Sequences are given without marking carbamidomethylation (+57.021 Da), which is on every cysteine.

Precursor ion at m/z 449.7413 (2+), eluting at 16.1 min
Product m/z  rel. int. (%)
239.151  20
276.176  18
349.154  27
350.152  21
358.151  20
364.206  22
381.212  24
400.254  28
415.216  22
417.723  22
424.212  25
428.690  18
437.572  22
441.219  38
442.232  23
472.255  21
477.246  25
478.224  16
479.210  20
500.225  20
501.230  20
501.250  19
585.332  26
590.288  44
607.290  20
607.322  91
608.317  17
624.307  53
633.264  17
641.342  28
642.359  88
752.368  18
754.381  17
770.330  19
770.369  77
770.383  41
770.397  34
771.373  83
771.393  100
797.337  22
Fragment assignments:
770.38	y6
477.25	b4
624.31	b5 +F
752.37	b6 +Q
607.29	b5-NH3
Interpretation: KSFNFQK (0.90)
PTMs: none | Precursor error: -3.1 ppm | Intensity explained: 12% | Protein match: Condensation domain-containing protein (NEF87_000238, A0ABY6HKW8) | Protein positions: 102-108 | Observed mass: 897.468 Da

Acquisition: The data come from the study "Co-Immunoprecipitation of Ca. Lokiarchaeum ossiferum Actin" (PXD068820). The sample analysed here came from Candidatus Lokiarchaeum ossiferum. The study asks which proteins interact with the archaeal actin homologue (Lokiactin) in the Asgard archaeon Candidatus Lokiarchaeum ossiferum, as part of work on actin-dependent protrusion dynamics and crawling motility. Formaldehyde-crosslinked enrichment cultures were lysed, and Lokiactin complexes were immunoprecipitated with an anti-Lokiactin antibody, with IgG beads as the negative control, in replicate pull-downs. Digestion of the proteins employed trypsin. The measurements were made on timsTOF HT.